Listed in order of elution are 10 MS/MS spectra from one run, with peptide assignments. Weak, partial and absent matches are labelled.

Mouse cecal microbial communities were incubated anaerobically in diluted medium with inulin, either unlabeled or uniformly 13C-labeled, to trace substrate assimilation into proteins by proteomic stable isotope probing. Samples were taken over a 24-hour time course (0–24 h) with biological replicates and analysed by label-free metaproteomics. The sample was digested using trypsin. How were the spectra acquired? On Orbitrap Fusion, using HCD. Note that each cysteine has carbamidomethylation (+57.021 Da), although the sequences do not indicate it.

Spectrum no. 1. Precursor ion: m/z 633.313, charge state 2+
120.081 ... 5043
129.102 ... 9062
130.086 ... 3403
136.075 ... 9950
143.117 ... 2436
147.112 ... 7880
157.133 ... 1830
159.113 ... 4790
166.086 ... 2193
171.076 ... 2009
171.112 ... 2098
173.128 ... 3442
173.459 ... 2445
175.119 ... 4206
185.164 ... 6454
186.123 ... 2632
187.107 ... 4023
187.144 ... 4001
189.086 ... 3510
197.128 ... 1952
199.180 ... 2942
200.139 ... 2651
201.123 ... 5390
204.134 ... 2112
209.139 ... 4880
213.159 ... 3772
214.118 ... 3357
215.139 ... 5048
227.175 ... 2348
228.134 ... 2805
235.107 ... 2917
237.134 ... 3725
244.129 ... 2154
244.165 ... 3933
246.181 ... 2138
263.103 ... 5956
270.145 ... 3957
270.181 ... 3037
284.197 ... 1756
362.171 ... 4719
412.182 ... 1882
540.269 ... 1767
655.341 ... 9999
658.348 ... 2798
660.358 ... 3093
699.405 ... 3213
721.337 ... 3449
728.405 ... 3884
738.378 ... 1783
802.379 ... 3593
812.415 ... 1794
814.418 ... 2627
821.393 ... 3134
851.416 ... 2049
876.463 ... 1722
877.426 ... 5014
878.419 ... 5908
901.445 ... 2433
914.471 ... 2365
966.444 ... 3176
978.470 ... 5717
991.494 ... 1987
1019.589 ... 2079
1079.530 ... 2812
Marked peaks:
y6	655.341
y1-H2O	129.102
y1	147.112
b2	263.103
imm(F)	120.081
b3	362.171
y2	244.165
y7	802.379
y1-NH3	130.086
a2	235.107
y8	901.445
internal PADQ	412.182
y7-CH4SO	738.378
Top hit: FDVVM[Oxidation]PADQPK picked at isotope +3 (prob. 99%)

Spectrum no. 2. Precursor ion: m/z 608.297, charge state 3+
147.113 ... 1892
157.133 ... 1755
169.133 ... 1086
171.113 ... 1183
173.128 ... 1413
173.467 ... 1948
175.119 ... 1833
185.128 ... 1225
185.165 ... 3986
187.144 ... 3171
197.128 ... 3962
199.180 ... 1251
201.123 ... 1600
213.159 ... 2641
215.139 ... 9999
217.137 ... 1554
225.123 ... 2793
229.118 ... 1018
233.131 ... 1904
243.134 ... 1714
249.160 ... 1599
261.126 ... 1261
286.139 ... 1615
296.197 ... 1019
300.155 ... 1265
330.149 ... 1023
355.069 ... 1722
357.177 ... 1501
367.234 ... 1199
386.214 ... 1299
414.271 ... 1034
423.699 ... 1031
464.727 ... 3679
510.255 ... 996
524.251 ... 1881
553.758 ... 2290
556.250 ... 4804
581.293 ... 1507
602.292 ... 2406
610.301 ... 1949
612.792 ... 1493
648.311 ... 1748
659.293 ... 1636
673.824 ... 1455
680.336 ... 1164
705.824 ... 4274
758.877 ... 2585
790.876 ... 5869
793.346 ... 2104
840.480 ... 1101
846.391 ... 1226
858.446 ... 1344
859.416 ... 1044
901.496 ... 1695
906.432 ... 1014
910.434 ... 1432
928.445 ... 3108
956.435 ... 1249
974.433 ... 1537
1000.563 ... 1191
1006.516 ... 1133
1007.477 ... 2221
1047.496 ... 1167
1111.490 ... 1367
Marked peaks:
y9²⁺	556.250
y12²⁺	705.824
precursor-H2O³⁺	602.292
y9-CH4SO²⁺	524.251
y1	175.119
a2	157.133
y11²⁺	648.311
y5	659.293
y8	974.433
b6-H2O	581.293
y10²⁺	612.792
y12-CH4SO²⁺	673.824
y8-CH4SO	910.434
y9	1111.490
b3	300.155
b2	185.128
y9-CH4SO	1047.496
y7	859.416
y5²⁺	330.149
b5-H2O	510.255
Top hit: ALN[Deamidated]LDAIHDTVHEM[Oxidation]AR (prob. 90%)

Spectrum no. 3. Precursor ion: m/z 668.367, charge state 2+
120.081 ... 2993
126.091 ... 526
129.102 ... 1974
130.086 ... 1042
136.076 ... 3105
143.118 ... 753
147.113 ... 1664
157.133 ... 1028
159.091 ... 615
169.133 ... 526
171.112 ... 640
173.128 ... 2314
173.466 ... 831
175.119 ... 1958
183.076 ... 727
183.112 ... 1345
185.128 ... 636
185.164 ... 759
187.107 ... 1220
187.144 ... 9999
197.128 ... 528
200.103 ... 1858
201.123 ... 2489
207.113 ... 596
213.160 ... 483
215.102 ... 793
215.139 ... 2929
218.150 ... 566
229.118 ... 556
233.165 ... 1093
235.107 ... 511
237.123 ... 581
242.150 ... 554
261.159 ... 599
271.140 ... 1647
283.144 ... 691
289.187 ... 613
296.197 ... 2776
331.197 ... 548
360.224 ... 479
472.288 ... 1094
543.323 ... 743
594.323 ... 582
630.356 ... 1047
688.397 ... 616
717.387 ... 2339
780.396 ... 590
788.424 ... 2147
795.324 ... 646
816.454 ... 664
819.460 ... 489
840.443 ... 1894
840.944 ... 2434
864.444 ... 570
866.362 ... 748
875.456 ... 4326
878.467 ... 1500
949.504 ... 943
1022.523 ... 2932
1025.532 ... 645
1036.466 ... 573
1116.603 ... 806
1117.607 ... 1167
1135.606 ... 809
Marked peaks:
imm(F)	120.081
b11-NH3	1022.523
y1-H2O	129.102
b2	200.103
y1	147.113
b3	271.140
y8	878.467
y11-NH3 iso1	1117.607
y1-NH3	130.086
y9	949.504
y11-NH3	1116.603
b2-NH3	183.076
y5	594.323
Top hit: AQAIANAVAQTFK picked at isotope +3 (prob. 90%)

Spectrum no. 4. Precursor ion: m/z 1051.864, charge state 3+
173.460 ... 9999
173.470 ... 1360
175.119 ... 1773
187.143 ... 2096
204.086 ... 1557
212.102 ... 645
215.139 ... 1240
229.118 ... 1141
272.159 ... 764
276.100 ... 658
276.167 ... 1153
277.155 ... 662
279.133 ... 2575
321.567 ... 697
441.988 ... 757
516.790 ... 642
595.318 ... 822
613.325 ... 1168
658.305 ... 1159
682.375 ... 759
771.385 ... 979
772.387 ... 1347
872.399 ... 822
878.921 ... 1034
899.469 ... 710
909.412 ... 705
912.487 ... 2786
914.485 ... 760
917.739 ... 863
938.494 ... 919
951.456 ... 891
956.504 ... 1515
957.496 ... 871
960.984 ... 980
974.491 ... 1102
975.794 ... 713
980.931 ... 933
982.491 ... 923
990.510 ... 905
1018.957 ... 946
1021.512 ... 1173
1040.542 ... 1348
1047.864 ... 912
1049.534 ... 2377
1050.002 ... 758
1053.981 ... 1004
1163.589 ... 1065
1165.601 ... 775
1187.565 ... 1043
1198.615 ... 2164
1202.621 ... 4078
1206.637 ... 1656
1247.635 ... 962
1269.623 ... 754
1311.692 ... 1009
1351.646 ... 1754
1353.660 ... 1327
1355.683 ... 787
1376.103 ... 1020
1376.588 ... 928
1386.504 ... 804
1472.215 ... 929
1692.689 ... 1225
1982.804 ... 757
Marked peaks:
y8	912.487
y12	1198.615
a2	187.143
y1	175.119
y10	1040.542
b2	215.139
b19²⁺	1021.512
y2	276.167
y13	1311.692
Top hit: TIYSAEYSDAKDADLVVISAGAPQKPGETR picked at isotope +1 (prob. 90%)

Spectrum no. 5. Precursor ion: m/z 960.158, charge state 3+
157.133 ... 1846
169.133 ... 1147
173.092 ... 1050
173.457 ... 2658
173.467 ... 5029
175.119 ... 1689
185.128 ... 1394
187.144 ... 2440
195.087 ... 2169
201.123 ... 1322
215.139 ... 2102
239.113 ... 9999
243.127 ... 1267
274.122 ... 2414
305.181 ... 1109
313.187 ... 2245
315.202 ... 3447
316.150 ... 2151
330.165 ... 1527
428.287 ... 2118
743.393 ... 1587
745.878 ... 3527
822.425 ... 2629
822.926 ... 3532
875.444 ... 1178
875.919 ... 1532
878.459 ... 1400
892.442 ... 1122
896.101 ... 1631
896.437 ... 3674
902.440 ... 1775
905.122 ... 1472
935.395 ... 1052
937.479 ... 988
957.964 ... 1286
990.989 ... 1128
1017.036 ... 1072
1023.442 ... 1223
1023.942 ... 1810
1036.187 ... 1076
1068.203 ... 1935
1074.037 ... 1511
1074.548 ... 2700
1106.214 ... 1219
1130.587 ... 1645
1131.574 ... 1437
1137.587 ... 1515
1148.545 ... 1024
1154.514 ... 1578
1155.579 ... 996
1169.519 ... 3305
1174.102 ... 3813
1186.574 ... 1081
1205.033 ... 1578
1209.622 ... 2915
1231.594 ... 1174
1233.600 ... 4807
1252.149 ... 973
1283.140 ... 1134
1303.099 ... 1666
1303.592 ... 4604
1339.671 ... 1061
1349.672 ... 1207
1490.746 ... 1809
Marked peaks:
y21²⁺	1174.102
y15-NH3²⁺ iso1	822.926
y3	315.202
y22²⁺	1209.622
y19²⁺ iso1	1074.548
y15-NH3²⁺	822.425
b3	313.187
internal SID	316.150
y4	428.287
a2	157.133
y20²⁺	1130.587
y10	1137.587
y19²⁺	1074.037
b2	185.128
y2-NH3	201.123
y23²⁺	1283.140
Top hit: ALQM[Oxidation]ASIDSQRPQQAVFNYGIDLPAK picked at isotope +1 (prob. 90%)

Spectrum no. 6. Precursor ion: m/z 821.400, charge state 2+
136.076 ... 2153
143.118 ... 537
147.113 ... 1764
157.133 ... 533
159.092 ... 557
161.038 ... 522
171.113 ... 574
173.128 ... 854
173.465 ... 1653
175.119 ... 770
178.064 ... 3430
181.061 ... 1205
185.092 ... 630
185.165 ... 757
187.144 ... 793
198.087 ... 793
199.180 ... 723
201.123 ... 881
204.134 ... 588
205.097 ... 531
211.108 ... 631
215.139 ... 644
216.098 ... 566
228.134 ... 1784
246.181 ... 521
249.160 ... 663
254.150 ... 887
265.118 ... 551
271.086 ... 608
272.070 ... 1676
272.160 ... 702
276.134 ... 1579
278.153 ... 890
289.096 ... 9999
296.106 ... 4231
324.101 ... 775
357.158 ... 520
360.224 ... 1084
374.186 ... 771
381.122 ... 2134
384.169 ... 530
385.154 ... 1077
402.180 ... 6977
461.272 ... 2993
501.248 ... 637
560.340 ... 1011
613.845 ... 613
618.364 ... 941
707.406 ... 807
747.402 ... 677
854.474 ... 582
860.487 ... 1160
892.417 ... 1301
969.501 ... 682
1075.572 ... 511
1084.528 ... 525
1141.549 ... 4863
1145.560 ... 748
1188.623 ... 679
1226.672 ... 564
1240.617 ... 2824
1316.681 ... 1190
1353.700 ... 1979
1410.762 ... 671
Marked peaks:
a2	296.106
imm(Y)	136.076
b3	381.122
y1	147.113
y13	1316.681
y8	860.487
y6	618.364
y2	278.153
b2	324.101
y11	1188.623
y7	747.402
Top hit: CYGANDVLEGVAIMK picked at isotope +2 (prob. 90%)

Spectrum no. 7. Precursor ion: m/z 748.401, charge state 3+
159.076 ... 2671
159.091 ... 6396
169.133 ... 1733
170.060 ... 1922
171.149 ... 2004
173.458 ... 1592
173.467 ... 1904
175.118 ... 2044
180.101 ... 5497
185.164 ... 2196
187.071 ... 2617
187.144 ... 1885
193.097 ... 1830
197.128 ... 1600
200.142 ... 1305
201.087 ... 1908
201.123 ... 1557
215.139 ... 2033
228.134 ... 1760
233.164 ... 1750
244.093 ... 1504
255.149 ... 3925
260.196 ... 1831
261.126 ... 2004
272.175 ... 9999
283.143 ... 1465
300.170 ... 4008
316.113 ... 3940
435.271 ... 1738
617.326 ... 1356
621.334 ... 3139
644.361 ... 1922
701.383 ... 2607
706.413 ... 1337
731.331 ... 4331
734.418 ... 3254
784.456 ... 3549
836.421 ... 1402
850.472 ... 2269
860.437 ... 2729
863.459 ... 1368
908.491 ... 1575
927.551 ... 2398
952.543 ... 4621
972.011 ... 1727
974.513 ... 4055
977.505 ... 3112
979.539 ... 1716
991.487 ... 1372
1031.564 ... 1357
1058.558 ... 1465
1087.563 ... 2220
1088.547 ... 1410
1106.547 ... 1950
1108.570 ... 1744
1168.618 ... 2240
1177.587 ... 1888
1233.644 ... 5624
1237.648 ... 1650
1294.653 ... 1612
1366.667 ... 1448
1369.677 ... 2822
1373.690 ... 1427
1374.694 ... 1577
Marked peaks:
a2	272.175
imm(W)	159.091
y9	952.543
b2	300.170
y7	784.456
b12-H2O	1369.677
y16²⁺	850.472
y11	1168.618
y2	260.196
internal IAHL	435.271
y18²⁺	972.011
Top hit: WLDQPIAHLSEPAPIENAIK picked at isotope +1 (prob. 90%)

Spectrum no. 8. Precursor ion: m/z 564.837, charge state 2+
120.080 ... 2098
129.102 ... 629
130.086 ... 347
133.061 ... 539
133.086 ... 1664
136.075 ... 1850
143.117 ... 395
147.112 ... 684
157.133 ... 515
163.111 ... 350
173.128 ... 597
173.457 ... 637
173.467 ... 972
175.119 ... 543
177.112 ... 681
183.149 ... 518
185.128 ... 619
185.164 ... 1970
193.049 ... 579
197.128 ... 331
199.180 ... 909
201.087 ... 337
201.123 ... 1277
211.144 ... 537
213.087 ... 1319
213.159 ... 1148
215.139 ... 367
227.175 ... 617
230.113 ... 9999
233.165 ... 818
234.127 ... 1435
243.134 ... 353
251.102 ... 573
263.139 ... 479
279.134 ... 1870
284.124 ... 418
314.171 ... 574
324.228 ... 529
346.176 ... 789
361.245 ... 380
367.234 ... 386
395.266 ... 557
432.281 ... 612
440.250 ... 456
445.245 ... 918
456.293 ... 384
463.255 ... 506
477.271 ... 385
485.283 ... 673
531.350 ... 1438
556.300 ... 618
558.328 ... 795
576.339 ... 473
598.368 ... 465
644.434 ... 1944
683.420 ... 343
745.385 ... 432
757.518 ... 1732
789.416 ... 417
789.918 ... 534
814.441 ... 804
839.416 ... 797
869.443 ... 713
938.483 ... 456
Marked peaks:
y2	230.113
a2	185.164
imm(Y)	136.075
y2-NH3	213.087
b2	213.159
b4-H2O	445.245
b5-H2O	558.328
y1	133.061
internal ILP	324.228
b4	463.255
b5	576.339
y4	440.250
internal YSIL	477.271
Top hit: LVYSILPIPN (prob. 50%); or LVYSLLPIPN (prob. 50%)

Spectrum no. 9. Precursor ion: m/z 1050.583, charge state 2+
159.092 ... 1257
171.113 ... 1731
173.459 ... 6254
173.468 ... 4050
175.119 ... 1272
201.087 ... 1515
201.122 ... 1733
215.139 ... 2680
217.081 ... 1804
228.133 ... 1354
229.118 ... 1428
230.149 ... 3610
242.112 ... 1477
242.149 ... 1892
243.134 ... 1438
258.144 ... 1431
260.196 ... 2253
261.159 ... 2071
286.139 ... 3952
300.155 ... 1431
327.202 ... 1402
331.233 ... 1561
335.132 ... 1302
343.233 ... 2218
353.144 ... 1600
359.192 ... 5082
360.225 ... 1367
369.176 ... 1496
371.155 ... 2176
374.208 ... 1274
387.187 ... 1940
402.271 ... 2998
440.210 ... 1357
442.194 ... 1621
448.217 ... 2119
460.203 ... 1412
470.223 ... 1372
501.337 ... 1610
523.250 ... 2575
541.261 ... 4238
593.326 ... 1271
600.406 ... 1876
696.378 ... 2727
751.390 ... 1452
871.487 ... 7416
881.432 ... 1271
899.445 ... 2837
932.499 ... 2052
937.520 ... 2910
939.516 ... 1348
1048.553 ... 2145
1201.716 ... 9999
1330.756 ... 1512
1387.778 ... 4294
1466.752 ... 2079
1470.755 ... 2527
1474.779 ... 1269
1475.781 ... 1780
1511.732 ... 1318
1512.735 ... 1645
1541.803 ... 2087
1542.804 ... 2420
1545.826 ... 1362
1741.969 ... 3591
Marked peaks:
y11	1201.716
b3	359.192
y13	1387.778
b2	230.149
y4	402.271
y2	260.196
internal VAA	242.149
y6	600.406
y5	501.337
y3	331.233
y12	1330.756
internal PLY	374.208
Top hit: TKEPGAQGEPLYLDVVAALK picked at isotope +1 (prob. 90%)

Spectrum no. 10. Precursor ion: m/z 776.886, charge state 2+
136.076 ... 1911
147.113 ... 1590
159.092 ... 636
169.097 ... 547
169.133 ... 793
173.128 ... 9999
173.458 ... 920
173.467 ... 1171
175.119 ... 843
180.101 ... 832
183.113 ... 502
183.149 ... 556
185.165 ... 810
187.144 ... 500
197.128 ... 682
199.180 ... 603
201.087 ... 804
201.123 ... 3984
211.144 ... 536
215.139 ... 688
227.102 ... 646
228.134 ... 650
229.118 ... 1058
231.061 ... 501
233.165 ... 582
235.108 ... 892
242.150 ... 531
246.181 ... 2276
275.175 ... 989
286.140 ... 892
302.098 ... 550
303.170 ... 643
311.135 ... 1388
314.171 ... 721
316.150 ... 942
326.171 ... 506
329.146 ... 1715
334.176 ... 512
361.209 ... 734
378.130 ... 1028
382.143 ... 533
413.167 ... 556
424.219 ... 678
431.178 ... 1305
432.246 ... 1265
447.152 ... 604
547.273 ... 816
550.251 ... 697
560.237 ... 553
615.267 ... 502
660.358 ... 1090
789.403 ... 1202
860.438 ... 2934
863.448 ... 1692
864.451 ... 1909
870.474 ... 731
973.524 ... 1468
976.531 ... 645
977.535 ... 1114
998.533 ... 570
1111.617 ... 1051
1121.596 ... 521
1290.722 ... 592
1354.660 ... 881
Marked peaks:
a2	173.128
b2	201.123
y8	860.438
y2	246.181
y1	147.113
y9	973.524
b4	431.178
y4	432.246
y7	789.403
y6	660.358
internal LD	229.118
internal DDF	378.130
b3	316.150
internal ADV	286.140
y5	547.273
internal AE	201.087
y3	361.209
internal IAE	314.171
b4-H2O	413.167
b5-H2O	560.237
internal DAD	302.098
b2-H2O	183.113
internal DD	231.061
Top hit: SLDDFIAEIDADVK picked at isotope +2 (prob. 99%)